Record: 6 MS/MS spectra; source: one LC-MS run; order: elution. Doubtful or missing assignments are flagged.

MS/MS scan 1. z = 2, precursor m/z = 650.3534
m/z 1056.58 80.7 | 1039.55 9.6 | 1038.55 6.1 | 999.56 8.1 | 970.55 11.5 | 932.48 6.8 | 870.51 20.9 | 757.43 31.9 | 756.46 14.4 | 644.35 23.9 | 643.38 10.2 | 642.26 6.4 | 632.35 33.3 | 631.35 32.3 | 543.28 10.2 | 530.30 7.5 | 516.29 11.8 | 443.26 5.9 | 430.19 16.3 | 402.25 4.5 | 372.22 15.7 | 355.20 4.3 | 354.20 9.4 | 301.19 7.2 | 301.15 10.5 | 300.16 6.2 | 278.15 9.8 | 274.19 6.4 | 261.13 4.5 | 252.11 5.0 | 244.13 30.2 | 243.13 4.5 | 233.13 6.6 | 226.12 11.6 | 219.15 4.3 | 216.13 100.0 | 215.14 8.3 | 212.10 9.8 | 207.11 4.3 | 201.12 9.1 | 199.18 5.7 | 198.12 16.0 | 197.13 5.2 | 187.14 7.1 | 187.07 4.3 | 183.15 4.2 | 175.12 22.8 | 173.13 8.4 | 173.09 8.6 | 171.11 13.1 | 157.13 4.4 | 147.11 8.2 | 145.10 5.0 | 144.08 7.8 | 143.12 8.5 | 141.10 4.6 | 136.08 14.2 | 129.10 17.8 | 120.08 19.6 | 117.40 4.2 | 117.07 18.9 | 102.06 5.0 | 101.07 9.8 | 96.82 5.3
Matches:
  [Carbamidomethyl]-SVGELLQNQVR (65%)
Ion assignments:
| m/z | ion |
|---|---|
| 101.07 | Q immonium |
| 102.06 | E immonium |
| 117.07 | a1 |
| 175.12 | y1 |
| 187.07 | internal-GE |
| 215.14 | internal-EL-CO |
| 216.13 | a2 |
| 226.12 | b2-H2O |
| 243.13 | internal-EL |
| 244.13 | b2 |
| 274.19 | y2 |
| 300.16 | internal-GEL |
| 301.15 | b3 |
| 402.25 | y3 |
| 430.19 | b4 |
| 516.29 | y4 |
| 543.28 | b5 |
| 644.35 | y5 |
| 757.43 | y6 |
| 870.51 | y7 |
| 999.56 | y8 |
| 1039.55 | y9-NH3 |
| 1056.58 | y9 |

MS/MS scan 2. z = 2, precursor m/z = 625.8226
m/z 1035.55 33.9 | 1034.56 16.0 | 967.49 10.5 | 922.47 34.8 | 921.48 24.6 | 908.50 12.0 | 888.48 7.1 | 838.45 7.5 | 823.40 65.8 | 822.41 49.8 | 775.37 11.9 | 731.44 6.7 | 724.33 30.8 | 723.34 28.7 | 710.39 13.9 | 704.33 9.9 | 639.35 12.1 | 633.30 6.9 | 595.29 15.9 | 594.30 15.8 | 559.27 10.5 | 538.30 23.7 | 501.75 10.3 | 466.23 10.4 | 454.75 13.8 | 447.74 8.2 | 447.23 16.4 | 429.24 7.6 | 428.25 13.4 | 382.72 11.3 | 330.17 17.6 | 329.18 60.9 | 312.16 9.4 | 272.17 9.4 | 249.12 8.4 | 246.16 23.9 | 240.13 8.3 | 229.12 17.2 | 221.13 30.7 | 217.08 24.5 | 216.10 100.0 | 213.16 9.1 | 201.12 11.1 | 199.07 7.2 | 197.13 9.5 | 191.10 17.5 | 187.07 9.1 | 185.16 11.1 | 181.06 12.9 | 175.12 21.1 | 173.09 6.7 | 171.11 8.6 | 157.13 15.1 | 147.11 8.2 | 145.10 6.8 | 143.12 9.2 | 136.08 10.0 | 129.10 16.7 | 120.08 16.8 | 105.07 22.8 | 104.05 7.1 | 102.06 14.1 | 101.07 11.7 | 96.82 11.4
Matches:
  SQ[Deamidated]LVVEFSNAR (45%)
  SQLVVEFSN[Deamidated]AR (20%)
  SQLVVEFSNAR isolated at M+1 (15%)
Ion assignments for the first candidate:
| m/z | ion |
|---|---|
| 102.06 | E immonium |
| 120.08 | F immonium |
| 175.12 | y1 |
| 199.07 | b2-H2O |
| 217.08 | b2 |
| 246.16 | y2 |
| 312.16 | b3-H2O |
| 330.17 | b3 |
| 429.24 | b4 |
| 447.23 | y4 |
| 594.30 | y5 |
| 723.34 | y6 |
| 822.41 | y7 |
| 921.48 | y8 |
| 1034.56 | y9 |

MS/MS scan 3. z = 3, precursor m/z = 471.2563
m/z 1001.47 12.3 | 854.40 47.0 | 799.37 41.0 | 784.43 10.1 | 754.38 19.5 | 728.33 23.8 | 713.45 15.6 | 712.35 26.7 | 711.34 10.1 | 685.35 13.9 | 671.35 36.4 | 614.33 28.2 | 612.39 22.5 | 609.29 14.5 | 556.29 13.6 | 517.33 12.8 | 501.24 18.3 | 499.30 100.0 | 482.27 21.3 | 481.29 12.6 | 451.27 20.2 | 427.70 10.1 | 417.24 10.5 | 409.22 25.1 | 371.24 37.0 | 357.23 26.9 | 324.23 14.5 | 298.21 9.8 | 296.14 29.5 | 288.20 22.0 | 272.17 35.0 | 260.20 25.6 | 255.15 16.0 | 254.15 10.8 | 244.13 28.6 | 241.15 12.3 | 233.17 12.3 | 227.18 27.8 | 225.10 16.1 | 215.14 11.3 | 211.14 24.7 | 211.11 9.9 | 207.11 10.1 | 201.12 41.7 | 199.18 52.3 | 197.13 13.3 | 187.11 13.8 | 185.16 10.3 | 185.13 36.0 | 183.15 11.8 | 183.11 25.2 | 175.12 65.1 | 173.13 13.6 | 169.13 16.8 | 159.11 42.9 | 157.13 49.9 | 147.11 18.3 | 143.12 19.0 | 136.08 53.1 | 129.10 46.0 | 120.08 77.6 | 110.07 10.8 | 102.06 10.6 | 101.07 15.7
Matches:
  SHAIFN[Deamidated]GAIQVPR isolated at M+1 (90%)
Ion assignments:
| m/z | ion |
|---|---|
| 101.07 | Q immonium |
| 110.07 | H immonium |
| 120.08 | F immonium |
| 175.12 | y1 |
| 225.10 | b2 |
| 255.15 | y2-NH3 |
| 272.17 | y2 |
| 296.14 | b3 |
| 371.24 | y3 |
| 409.22 | b4 |
| 481.29 | y4-H2O |
| 482.27 | y4-NH3 |
| 499.30 | y4 |
| 556.29 | b5 |
| 612.39 | y5 |
| 728.33 | b7 |
| 799.37 | b8 |

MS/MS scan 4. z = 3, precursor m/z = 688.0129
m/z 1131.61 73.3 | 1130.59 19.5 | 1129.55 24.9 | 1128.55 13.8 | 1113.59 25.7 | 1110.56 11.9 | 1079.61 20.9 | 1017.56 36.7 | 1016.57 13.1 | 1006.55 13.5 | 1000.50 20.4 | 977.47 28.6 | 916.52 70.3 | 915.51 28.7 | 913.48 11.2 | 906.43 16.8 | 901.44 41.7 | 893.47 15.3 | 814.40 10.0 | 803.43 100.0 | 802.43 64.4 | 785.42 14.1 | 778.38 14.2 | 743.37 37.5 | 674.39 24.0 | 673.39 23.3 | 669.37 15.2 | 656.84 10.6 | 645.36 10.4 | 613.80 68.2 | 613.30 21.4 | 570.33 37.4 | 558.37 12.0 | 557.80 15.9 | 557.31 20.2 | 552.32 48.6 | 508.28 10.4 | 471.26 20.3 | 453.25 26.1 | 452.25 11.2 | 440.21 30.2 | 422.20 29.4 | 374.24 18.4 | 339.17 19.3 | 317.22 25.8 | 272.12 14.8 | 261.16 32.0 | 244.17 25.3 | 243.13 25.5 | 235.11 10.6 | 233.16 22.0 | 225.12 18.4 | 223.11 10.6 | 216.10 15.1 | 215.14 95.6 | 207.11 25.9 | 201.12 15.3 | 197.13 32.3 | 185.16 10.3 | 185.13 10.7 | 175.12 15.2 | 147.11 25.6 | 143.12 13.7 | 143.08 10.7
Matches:
  AAETLIDEQIAQM[Oxidation]DQQLK isolated at M+1 (70%)
Ion assignments:
| m/z | ion |
|---|---|
| 143.08 | b2 |
| 147.11 | y1 |
| 272.12 | b3 |
| 778.38 | y6 |
| 906.43 | y7 |
| 913.48 | y8-CH4SO |
| 977.47 | y8 |

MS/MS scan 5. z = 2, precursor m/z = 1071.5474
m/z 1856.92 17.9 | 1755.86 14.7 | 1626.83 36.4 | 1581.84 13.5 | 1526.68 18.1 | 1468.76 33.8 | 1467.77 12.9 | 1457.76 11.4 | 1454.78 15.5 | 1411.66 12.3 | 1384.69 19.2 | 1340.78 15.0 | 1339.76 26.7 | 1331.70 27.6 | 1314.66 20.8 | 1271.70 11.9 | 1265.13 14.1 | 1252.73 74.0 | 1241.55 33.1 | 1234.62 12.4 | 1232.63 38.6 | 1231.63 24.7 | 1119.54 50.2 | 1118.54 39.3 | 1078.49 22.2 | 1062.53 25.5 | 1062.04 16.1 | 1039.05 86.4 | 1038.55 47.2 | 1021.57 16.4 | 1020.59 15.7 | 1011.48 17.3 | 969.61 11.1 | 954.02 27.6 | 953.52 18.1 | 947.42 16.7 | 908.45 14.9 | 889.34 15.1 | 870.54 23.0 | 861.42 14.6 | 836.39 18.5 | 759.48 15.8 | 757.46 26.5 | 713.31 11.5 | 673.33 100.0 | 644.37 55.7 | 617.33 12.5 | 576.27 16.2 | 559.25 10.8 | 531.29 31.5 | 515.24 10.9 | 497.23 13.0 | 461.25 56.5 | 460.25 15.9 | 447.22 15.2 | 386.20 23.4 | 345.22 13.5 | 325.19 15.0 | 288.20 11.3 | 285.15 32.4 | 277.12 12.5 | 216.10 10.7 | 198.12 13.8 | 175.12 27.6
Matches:
  SM[Oxidation]PNLLHVLPAFADEAELR isolated at M+3 (55%)
Ion assignments:
| m/z | ion |
|---|---|
| 175.12 | y1 |
| 288.20 | y2 |
| 559.25 | b5 |
| 617.33 | y5 |
| 908.45 | b8 |
| 1118.54 | y10 |
| 1119.54 | y10 13C |
| 1231.63 | y11 |
| 1232.63 | y11 13C |
| 1467.77 | y13 |
| 1468.76 | y13 13C |

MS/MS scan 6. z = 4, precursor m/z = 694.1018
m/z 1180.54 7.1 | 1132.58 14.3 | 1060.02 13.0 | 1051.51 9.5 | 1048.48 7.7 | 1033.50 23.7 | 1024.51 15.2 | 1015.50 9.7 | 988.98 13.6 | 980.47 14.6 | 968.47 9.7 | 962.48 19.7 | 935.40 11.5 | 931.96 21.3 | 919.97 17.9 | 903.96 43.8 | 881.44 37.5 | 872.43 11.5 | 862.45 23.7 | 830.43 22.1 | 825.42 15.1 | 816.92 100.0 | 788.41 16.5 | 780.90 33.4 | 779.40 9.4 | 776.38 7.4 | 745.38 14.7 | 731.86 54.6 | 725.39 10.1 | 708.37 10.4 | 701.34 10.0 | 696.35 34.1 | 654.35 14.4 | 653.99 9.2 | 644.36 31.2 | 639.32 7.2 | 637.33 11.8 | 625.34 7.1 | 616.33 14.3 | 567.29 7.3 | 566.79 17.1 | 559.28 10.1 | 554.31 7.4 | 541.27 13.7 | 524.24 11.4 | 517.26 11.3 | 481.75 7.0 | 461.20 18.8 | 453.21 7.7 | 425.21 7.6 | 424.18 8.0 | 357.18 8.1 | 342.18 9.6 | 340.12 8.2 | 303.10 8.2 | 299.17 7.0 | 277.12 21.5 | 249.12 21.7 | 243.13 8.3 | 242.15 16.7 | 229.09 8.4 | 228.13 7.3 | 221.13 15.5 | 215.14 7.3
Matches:
  ALQNNLAANTEGLAC[Carbamidomethyl]VVAHEAAHIER isolated at M+1 (99%)
Ion assignments:
| m/z | ion |
|---|---|
| 215.14 | internal-IE-CO |
| 228.13 | internal-NL |
| 229.09 | internal-NN |
| 242.15 | internal-LQ |
| 243.13 | internal-IE |
| 299.17 | internal-NLA |
| 342.18 | internal-NNL |
| 481.75 | y8++ |
| 517.26 | y9++ |
| 524.24 | b5-NH3 |
| 541.27 | b5 |
| 554.31 | y4 |
| 566.79 | y10++ |
| 616.33 | y11++ |
| 625.34 | y5 |
| 637.33 | b6-NH3 |
| 654.35 | b6 |
| 696.35 | y12++ |
| 708.37 | b7-NH3 |
| 725.39 | b7 |
| 731.86 | y13++ |
| 779.40 | b8-NH3 |
| 788.41 | y14++ |
| 816.92 | y15++ |
| 825.42 | y7 |
| 872.43 | y16-H2O++ |
| 881.44 | y16++ |
| 931.96 | y17++ |
| 962.48 | y8 |
| 980.47 | y18-NH3++ |
| 988.98 | y18++ |
| 1015.50 | y9-H2O |
| 1024.51 | y19++ |
| 1033.50 | y9 |
| 1051.51 | y20-NH3++ |
| 1060.02 | y20++ |
| 1132.58 | y10 |
| 1180.54 | b12-NH3 |

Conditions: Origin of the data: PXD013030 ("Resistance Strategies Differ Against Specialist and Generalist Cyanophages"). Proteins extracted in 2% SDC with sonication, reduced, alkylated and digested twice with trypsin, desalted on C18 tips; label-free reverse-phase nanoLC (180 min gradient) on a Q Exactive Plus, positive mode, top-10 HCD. Proteins were cut into peptides with trypsin. Peptides were fragmented with HCD.